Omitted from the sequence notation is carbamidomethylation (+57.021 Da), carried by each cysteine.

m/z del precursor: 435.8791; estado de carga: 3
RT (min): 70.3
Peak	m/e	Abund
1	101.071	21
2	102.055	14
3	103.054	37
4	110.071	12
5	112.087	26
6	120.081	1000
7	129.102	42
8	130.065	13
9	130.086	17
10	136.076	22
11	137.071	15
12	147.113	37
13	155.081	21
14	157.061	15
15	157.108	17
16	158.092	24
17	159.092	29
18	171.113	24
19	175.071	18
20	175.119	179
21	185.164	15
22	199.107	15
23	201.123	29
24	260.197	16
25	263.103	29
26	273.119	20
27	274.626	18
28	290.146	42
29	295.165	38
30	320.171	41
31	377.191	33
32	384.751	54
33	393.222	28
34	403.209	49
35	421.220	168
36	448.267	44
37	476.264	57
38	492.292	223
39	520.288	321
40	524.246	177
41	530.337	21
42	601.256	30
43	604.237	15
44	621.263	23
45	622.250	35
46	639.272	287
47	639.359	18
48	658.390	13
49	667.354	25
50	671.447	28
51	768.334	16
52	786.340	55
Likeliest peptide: RYTVFN(+0.98)SFDR (prob. 99%)
Modifications: deamidation on N6 | Formula: C59H84N16O18 | Calculated mass: 1304.6150 Da | Precursor mass error: +0.4 ppm | Intensity explained: 80% | Bond coverage: 7 of 9 | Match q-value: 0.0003 | Order not fixed by the main ion series: R1-Y2, S7-F8
Peak assignments: 120.081 [imm(F)], 520.288 [b4], 639.272 [y5], 492.292 [a4], 175.119 [y1], 524.246 [y4], 421.220 [b3], 786.340 [y6], 403.209 [b3-H2O], 290.146 [y2], 320.171 [b2], 622.250 [y5-NH3], 201.123 [int. TV], 263.103 [int. FN(+0.98)], 393.222 [a3], 112.087 [imm(R-NH3)], 667.354 [b5], 158.092 [y1-NH3], 621.263 [y5-H2O], 136.076 [imm(Y)], 273.119 [y2-NH3], 639.359 [a5], 157.108 [y1-H2O], 768.334 [y6-H2O]

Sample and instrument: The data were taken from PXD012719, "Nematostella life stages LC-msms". The origin of the sample is Nematostella vectensis. Enzyme: trypsin. Acquisition details: instrument Q Exactive, fragmentation HCD.